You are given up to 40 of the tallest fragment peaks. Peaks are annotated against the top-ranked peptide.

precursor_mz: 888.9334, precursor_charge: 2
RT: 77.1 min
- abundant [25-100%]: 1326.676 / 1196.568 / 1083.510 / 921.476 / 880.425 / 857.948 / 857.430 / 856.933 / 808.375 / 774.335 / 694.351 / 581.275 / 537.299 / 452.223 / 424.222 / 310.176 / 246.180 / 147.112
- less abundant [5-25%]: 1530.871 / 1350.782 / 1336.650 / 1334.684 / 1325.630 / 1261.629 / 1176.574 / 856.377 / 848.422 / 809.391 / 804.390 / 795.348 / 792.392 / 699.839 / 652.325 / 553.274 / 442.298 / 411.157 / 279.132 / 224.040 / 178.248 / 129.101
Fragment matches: 147.11 -> y1, 310.18 -> y2, 424.22 -> y3, 537.30 -> y4, 652.33 -> y5, 856.38 -> y7, 1083.51 -> y9, 1325.63 -> y11, 452.22 -> b5, 581.28 -> b6, 694.35 -> b7, 921.48 -> b9, 129.10 -> y1-H2O, 553.27 -> a6, 856.93 -> parent-CH4SO²⁺, 880.43 -> parent-NH3²⁺, 857.43 -> parent-CH4SO²⁺ M+1
Proposed sequence: GLSGHELNLGM(ox)DINYK
Probability correct: 0.99
PTMs: oxidation on M11 | Formula: C76H121N21O26S | Intensity explained: 57% | Measured neutral mass: 1775.852 Da

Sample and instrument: Experimental condition: organism: Saccharomyces cerevisiae. Protease used: trypsin. Fragmented using HCD.